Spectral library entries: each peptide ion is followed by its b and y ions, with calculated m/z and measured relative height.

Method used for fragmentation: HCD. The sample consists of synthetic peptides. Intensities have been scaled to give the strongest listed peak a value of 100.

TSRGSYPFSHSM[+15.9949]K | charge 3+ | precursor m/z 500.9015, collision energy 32
[147.113,29.4] [y1] [189.087,10.7] [b2] [245.124,3.3] [b5(2+)] [259.623,10.9] [y4(2+)] [294.148,4.4] [y2]
[303.139,11.0] [y5(2+)] [326.656,4.3] [b6(2+)] [375.182,35.0] [b7(2+)] [381.180,13.3] [y3] [425.200,33.9] [y7(2+)]
[489.242,20.0] [b5] [518.239,20.0] [y4] [560.762,8.4] [b10(2+)] [578.758,5.1] [y10(2+)] [604.278,10.2] [b11(2+)]
[605.271,42.6] [y5] [652.305,100.0] [b6] [677.796,6.9] [b12(2+)] [752.340,21.8] [y6] [849.392,12.3] [y7]
[896.426,6.4] [b8] [983.458,4.6] [b9]

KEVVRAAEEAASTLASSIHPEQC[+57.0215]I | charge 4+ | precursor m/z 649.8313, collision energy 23
[132.102,87.7] [y1] [292.133,63.7] [y2] [485.932,13.0] [b14(3+)] [509.611,24.6] [b15(3+)] [577.812,26.5] [b11(2+)]
[621.328,33.7] [b12(2+)] [651.013,17.2] [b19(3+)] [671.852,66.0] [b13(2+)] [726.378,19.1] [b21(3+)] [728.394,81.7] [b14(2+)]
[763.912,48.3] [b15(2+)] [769.064,100.0] [b22(3+)] [807.428,42.9] [b16(2+)] [850.944,19.6] [b17(2+)] [1070.494,17.6] [y9]

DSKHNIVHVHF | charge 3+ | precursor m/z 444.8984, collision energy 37
[166.084,32.3] [b3(2+)] [166.086,32.3] [y1] [203.066,4.1] [b2] [234.614,4.1] [b4(2+)] [270.140,5.0] [y4(2+)]
[291.635,17.6] [b5(2+)] [303.145,100.0] [y2] [319.674,2.6] [y5(2+)] [331.161,1.9] [b3] [348.177,3.0] [b6(2+)]
[402.214,15.7] [y3] [466.241,16.3] [b8(2+)] [468.220,9.4] [b4] [501.767,9.8] [y8(2+)] [515.775,1.9] [b9(2+)]
[539.273,17.3] [y4] [582.263,22.9] [b5] [638.341,9.3] [y5] [695.347,8.1] [b6] [751.425,2.3] [y6]
[794.416,3.8] [b7] [865.468,2.2] [y7] [931.474,2.9] [b8] [1030.543,1.6] [b9]

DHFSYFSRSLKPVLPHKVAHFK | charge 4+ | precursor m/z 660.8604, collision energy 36
[147.113,21.9] [y1] [253.093,100.0] [b2] [294.181,19.8] [y2] [365.224,1.8] [y6(2+)] [400.162,21.2] [b3]
[431.240,6.6] [y3] [433.753,11.5] [y7(2+)] [482.280,25.0] [y8(2+)] [487.194,2.2] [b4] [489.246,1.7] [b12(3+)]
[502.277,6.9] [y4] [520.733,1.0] [b8(2+)] [522.268,1.3] [b13(3+)] [538.822,3.1] [y9(2+)] [559.963,1.7] [b14(3+)]
[564.249,1.9] [b9(2+)] [601.346,11.6] [y5] [620.791,2.2] [b10(2+)] [636.882,4.3] [y11(2+)] [638.000,1.2] [b16(3+)]
[664.395,1.6] [y17(3+)] [680.699,1.2] [b17(3+)] [684.838,4.4] [b11(2+)] [729.441,15.4] [y6] [733.365,2.8] [b12(2+)]
[747.760,6.8] [y19(3+)] [783.087,1.5] [b20(3+)] [796.783,12.5] [y20(3+)] [839.441,2.7] [b14(2+)] [866.500,6.8] [y7]
[963.552,15.6] [y8] [1240.575,1.1] [b10] [1272.758,1.1] [y11]

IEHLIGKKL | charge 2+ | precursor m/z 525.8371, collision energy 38
[132.102,4.5] [y1] [243.134,8.3] [b2] [260.197,38.3] [y2] [380.193,100.0] [b3] [388.292,6.3] [y3]
[404.774,27.8] [y7(2+)] [445.313,19.9] [y4] [460.290,10.1] [b8(2+)] [469.295,13.3] [y8(2+)] [493.277,31.0] [b4]
[558.397,27.6] [y5] [606.361,5.4] [b5] [663.382,1.7] [b6] [671.481,20.7] [y6] [791.477,3.4] [b7]
[808.540,14.5] [y7] [919.572,2.8] [b8] [937.583,7.5] [y8]

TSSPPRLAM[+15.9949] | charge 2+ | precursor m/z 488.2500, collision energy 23
[166.053,42.8] [y1] [189.087,35.4] [b2] [237.090,4.6] [y2] [276.119,7.1] [b3] [302.168,2.0] [y5(2+)]
[350.694,100.0] [y6(2+)] [373.172,1.4] [b4] [394.210,90.3] [y7(2+)] [437.726,6.6] [y8(2+)] [506.276,1.2] [y4]
[603.328,36.1] [y5] [700.381,79.9] [y6] [739.410,2.0] [b7] [787.413,67.3] [y7] [874.445,5.3] [y8]

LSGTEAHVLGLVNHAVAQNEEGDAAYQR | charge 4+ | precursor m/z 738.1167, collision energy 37
[175.119,26.1] [y1] [201.123,14.0] [b2] [233.624,0.9] [y3(2+)] [258.145,1.0] [b3] [303.178,15.2] [y2]
[348.669,1.3] [b7(2+)] [359.193,1.8] [b4] [466.241,47.6] [y3] [483.256,0.8] [b10(2+)] [488.235,1.2] [b5]
[537.278,55.5] [y4] [539.798,0.8] [b11(2+)] [557.306,1.2] [b17(3+)] [559.272,3.8] [b6] [589.332,1.0] [b12(2+)]
[608.315,92.8] [y5] [646.354,1.9] [b13(2+)] [696.331,16.9] [b7] [714.883,24.0] [b14(2+)] [723.342,23.9] [y6]
[750.402,43.2] [b15(2+)] [780.363,100.0] [y7] [795.400,23.8] [b8] [799.936,29.2] [b16(2+)] [835.455,19.9] [b17(2+)]
[899.484,16.3] [b18(2+)] [908.484,8.8] [b9] [909.406,48.5] [y8] [956.505,8.3] [b19(2+)] [965.505,9.9] [b10]
[1021.027,3.0] [b20(2+)] [1021.488,4.7] [y19(2+)] [1038.449,7.9] [y9] [1078.030,0.8] [y20(2+)] [1078.589,7.6] [b11]
[1152.492,4.2] [y10] [1177.658,6.6] [b12] [1280.550,1.6] [y11] [1291.700,11.5] [b13] [1351.587,3.3] [y12]
[1428.759,1.3] [b14] [1450.656,3.0] [y13] [1499.797,1.1] [b15] [1598.865,1.3] [b16]

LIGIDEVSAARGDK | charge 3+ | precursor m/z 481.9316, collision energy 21
[147.113,0.3] [y1] [227.175,10.5] [b2] [262.140,0.1] [y2] [284.197,1.0] [b3] [309.172,0.1] [y6(2+)]
[319.161,0.1] [y3] [352.688,0.2] [y7(2+)] [397.281,0.3] [b4] [402.222,0.4] [y8(2+)] [466.743,0.8] [y9(2+)]
[475.262,0.1] [y4] [512.308,0.1] [b5] [524.257,4.9] [y10(2+)] [546.299,0.2] [y5] [580.799,1.8] [y11(2+)]
[609.310,100.0] [y12(2+)] [617.337,0.3] [y6] [641.350,0.1] [b6] [649.341,0.1] [b13(2+)] [665.852,9.5] [y13(2+)]
[704.369,1.3] [y7] [803.437,0.4] [y8] [932.480,0.1] [y9] [1047.506,0.2] [y10]

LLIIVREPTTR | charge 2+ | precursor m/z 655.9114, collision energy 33
[175.119,90.4] [y1] [227.175,100.0] [b2] [276.167,8.0] [y2] [340.259,43.8] [b3] [429.743,6.0] [y7(2+)]
[453.344,9.3] [b4] [474.267,91.1] [y4] [486.285,11.5] [y8(2+)] [542.827,14.1] [y9(2+)] [599.369,7.3] [y10(2+)]
[603.310,27.4] [y5] [708.513,13.6] [b6] [759.411,7.3] [y6] [837.556,43.8] [b7] [858.479,4.9] [y7]

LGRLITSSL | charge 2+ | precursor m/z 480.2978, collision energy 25
[132.102,70.9] [y1] [171.113,3.6] [b2] [219.134,100.0] [y2] [277.195,0.9] [b5(2+)] [306.166,22.0] [y3]
[327.214,4.4] [b3] [327.719,5.7] [b6(2+)] [371.235,7.5] [b7(2+)] [407.214,21.1] [y4] [414.751,24.9] [b8(2+)]
[440.298,7.9] [b4] [520.298,1.6] [y5] [553.382,71.2] [b5] [633.382,0.9] [y6] [654.430,64.8] [b6]
[741.462,95.2] [b7] [789.483,2.3] [y7] [828.494,100.0] [b8] [846.504,14.1] [y8]

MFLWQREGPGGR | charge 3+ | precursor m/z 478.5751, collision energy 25
[175.119,1.4] [y1] [193.611,1.0] [y4(2+)] [222.122,0.4] [y5(2+)] [279.116,17.5] [b2] [289.162,0.4] [y3]
[364.694,2.4] [y7(2+)] [386.215,2.8] [y4] [392.200,3.3] [b3] [428.723,10.5] [y8(2+)] [431.723,0.5] [b6(2+)]
[443.236,2.2] [y5] [521.763,51.0] [y9(2+)] [572.279,1.1] [y6] [573.282,3.4] [b9(2+)] [578.305,100.0] [y10(2+)]
[651.839,56.5] [y11(2+)]

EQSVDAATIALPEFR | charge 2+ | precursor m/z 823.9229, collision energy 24
[175.119,3.9] [y1] [258.108,15.7] [b2] [322.187,3.6] [y2] [345.140,6.6] [b3] [444.209,5.8] [b4]
[548.283,100.0] [y4] [559.236,4.8] [b5] [630.273,4.9] [b6] [661.367,29.2] [y5] [701.310,7.2] [b7]
[732.404,54.0] [y6] [802.358,6.6] [b8] [845.488,24.9] [y7] [915.442,5.0] [b9] [946.536,35.3] [y8]
[986.479,7.6] [b10] [1017.573,26.3] [y9] [1088.610,12.1] [y10] [1099.563,6.5] [b11] [1203.637,26.8] [y11]
[1302.705,4.0] [y12] [1389.737,10.4] [y13]